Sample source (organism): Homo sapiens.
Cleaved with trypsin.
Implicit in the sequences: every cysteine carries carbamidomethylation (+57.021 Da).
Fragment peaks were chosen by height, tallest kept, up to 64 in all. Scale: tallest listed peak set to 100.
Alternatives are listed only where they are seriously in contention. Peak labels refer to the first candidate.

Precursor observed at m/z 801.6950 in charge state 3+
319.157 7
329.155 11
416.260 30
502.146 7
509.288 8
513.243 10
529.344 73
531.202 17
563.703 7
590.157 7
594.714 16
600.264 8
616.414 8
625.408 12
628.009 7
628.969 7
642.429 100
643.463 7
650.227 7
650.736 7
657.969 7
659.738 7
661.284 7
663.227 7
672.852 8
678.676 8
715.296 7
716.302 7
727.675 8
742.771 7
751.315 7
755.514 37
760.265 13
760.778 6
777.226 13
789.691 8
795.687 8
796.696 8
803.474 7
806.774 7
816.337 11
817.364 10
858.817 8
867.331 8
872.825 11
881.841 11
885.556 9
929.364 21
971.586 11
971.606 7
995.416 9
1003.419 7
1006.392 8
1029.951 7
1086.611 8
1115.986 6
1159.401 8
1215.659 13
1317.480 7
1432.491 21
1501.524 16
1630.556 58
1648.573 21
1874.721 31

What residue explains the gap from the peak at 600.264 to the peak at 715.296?
The peaks are 115.032 apart, matching aspartate (D) with residue mass 115.027.

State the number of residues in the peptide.
20 amino acid residues.

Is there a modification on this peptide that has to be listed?
Yes, the peptide bears phosphorylation on Y9.

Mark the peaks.
416.26 → y3 +QIR
529.34 → y4 +L
642.43 → y5 +L
755.51 → y6 +L
971.59 → y8 +SE
1086.61 → y9 +D
1215.66 → y10 +E
672.85 → y11(2+) +E
329.16 → b3 +GRD
513.24 → b5 +PS
600.26 → b6 +S
715.30 → b7 +D
816.34 → b8 +T
594.71 → b10(2+) +Y(+79.97)E
1317.48 → b11 +E
1432.49 → b12 +D
760.27 → b13(2+) +S
1648.57 → b14 +E
1874.72 → b16 +LL
625.41 → y5-17
650.23 → b11-18(2+)
1501.52 → b13-18
1630.56 → b14-18
872.83 → b15-17(2+)
929.36 → b16-17(2+)
795.69 → prec-18(3+)

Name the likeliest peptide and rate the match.
GRDPSSDTY(+79.97)EEDSELLLQIR
Conf.: high, 99%

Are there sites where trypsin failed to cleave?
1 (after R2).

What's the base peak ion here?
The peak at m/z 642.429 is y5: the last 5 residues (LLQIR), charge 1+.

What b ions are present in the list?
b3, b5, b6, b7, b8, b10, b11, b12, b13, b14 and b16.

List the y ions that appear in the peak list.
y3, y4, y5, y6, y8, y9, y10 and y11.